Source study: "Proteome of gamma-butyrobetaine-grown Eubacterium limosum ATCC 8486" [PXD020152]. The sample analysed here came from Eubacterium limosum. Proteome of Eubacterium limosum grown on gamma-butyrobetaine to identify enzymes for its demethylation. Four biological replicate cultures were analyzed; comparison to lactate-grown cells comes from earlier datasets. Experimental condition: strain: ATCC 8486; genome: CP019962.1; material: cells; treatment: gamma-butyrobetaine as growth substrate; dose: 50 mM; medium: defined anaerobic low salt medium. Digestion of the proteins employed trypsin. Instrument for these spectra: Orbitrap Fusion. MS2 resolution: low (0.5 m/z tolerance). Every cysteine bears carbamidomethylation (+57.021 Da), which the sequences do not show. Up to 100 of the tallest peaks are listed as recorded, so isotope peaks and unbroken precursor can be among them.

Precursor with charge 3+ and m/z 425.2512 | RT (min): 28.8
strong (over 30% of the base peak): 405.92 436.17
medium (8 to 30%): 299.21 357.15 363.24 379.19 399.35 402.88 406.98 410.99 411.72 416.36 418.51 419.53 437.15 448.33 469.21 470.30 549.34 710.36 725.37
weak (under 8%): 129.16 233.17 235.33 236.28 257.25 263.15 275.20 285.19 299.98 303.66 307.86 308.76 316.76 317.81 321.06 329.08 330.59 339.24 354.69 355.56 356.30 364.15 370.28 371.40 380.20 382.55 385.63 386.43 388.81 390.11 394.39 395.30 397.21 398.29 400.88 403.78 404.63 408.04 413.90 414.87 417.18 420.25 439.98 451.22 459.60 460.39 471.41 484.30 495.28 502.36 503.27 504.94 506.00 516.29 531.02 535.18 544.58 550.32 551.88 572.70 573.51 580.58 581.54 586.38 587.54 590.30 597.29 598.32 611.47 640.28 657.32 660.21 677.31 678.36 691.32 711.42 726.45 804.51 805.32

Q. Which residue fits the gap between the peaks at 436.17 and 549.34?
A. The two peaks differ by 113.17; this matches leucine or isoleucine (L/I), residue mass 113.08.

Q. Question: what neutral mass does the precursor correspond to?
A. From (m/z − 1.00728) × 3 we get 1272.732 Da.

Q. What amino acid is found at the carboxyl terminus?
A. Arginine, written R.

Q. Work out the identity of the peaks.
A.
379.19	y3
436.17	y4
549.34	y5
275.20	y5(2+)
677.31	y6
469.21	b4
597.29	b5
299.21	b5(2+)
725.37	b6
363.24	b6(2+)
448.33	b8(2+)
380.20	y3 iso1
437.15	y4 iso1
678.36	y6 iso1
726.45	b6 iso1

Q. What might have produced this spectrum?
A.
  KNIIQQIGGFR - 0.99

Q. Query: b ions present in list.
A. b4, b5, b6 and b8.

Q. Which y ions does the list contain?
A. y3, y4, y5 and y6.